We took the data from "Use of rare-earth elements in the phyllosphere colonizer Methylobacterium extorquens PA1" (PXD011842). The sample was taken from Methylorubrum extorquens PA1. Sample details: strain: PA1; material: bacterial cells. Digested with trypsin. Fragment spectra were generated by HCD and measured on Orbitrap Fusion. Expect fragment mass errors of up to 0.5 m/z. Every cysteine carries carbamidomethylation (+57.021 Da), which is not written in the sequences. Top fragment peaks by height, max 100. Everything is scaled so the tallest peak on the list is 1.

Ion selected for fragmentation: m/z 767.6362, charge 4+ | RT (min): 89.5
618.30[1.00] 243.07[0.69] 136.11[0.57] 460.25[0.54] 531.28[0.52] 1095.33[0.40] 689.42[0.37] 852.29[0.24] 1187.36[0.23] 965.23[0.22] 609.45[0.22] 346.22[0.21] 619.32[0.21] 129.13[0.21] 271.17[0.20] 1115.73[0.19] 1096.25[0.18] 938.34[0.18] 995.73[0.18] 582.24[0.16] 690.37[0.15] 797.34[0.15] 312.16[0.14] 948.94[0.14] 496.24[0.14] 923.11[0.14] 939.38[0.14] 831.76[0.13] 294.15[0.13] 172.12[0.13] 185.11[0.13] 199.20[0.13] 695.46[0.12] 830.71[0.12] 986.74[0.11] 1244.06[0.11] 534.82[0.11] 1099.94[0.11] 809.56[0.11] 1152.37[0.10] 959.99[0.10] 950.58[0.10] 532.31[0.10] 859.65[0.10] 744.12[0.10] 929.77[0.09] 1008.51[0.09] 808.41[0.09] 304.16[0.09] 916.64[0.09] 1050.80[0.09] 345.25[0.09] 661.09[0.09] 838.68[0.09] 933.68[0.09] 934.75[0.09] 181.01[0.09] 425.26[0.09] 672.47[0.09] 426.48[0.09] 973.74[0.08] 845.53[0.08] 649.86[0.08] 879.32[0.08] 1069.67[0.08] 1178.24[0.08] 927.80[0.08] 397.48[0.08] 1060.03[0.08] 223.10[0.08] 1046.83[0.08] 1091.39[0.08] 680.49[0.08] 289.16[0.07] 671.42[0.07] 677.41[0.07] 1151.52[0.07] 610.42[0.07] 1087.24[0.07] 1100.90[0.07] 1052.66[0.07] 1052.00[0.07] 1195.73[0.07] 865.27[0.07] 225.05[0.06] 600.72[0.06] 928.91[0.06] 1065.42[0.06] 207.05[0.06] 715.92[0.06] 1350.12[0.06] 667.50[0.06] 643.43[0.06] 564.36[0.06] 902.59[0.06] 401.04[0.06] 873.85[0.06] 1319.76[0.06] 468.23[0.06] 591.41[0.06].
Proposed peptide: GGGVPTLIAIAQDASGNAHDLGLSYASANGGGR
Posterior probability: 0.99
Molecular formula: C129H207N41O46; Monoisotopic mass: 3066.5119 Da; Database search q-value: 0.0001; Source protein: Ketol-acid reductoisomerase (NADP(+)) (ilvC, A9VZF3); Residues: 144-176; Taxon: Methylorubrum extorquens
Ion assignments:
- 289.16: y3
- 346.22: y4
- 460.25: y5
- 531.28: y6
- 618.30: y7
- 689.42: y8
- 345.25: y8^2
- 852.29: y9
- 1052.66: y11
- 830.71: y17^2
- 902.59: y19^2
- 995.73: y21^2
- 1095.33: y23^2
- 1151.52: y24^2
- 1187.36: y25^2
- 172.12: b3
- 271.17: b4
- 582.24: b7
- 695.46: b8
- 950.58: b11
- 797.34: b18^2
- 1008.51: b22^2
- 671.42: y8-H2O
- 1178.24: y25-H2O^2
- 564.36: b7-H2O
- 677.41: b8-H2O
- 136.11: imm. Y
- 532.31: y6 iso1
- 619.32: y7 iso1
- 690.37: y8 iso1